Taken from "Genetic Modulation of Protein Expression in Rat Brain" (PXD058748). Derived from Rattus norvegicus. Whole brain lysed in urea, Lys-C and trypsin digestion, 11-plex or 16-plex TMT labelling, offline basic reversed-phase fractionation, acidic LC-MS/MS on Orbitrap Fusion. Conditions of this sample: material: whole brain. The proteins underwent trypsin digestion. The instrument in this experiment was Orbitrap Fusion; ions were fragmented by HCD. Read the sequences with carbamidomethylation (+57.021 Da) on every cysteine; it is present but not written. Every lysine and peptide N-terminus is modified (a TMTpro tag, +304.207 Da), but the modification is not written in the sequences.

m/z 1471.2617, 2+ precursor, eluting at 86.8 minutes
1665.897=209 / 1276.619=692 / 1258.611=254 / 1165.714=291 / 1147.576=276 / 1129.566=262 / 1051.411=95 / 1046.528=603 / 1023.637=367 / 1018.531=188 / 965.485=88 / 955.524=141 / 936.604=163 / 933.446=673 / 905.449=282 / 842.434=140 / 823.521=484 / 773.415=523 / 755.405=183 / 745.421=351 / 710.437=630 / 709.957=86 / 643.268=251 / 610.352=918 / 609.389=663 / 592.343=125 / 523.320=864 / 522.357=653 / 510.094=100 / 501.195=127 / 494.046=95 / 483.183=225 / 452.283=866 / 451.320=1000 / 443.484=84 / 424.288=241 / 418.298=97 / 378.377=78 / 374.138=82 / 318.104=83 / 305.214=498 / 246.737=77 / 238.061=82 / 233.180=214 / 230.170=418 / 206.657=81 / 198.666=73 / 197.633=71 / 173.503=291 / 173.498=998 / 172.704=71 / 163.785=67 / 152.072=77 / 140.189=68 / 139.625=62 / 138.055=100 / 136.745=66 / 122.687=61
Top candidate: FASYCLTEPGSGSDAASLLTSAK [very high, 99%]
Mods: only the fixed ones; Theoretical neutral mass: 2940.5036 Da; Precursor mass error: +1.8 ppm; Share of listed intensity explained: 73%; Observed mass: 2940.509 Da; Order taken from the database: P9-D14
Fragment annotation: 451.32 -> y1; 610.35 -> b3; 452.28 -> b1; 523.32 -> b2; 1276.62 -> b8; 933.45 -> b5; 609.39 -> y3; 522.36 -> y2; 710.44 -> y4; 1046.53 -> b6; 773.42 -> b4; 305.21 -> whole tag; 823.52 -> y5; 1023.64 -> y7; 745.42 -> a4; 1165.71 -> y9; 905.45 -> a5; 1147.58 -> b7; 1129.57 -> b7-H2O; 1258.61 -> b8-H2O; 424.29 -> a1; 1665.90 -> y15; 1018.53 -> a6; 755.41 -> b4-H2O; 936.60 -> y6; 501.20 -> internal PGSGSD; 592.34 -> b3-H2O